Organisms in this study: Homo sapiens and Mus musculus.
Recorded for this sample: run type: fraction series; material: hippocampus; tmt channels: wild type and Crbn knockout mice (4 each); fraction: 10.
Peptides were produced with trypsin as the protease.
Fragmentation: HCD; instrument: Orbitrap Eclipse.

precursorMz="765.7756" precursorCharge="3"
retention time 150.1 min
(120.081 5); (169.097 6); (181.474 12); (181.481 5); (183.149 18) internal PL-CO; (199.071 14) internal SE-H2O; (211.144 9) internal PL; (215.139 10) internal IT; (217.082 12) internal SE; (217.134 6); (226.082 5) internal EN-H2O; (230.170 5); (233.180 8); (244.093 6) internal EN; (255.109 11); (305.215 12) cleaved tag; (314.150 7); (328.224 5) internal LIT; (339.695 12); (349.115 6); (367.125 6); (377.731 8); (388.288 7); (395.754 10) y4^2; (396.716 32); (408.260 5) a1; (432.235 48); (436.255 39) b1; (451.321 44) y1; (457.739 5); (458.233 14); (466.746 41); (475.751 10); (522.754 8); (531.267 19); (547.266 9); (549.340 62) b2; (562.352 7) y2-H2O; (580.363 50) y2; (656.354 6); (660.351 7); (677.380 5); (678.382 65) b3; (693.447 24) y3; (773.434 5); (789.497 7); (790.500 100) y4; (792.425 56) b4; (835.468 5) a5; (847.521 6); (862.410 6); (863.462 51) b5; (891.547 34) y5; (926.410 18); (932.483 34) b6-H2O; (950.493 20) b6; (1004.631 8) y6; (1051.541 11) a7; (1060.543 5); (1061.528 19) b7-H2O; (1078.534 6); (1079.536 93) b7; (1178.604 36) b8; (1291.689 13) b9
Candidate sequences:
1. [TMTpro]-MIENASEVLITPLEK[TMTpro] (very strong)
Formula: C90[13C]14H177N19[15N]4O31S; Mass error: -0.1 ppm; Matched intensity: 71%; Backbone bonds with an ion: 14 of 14; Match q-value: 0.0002; Observed mass: 2294.305 Da; Order not fixed by the main ion series: none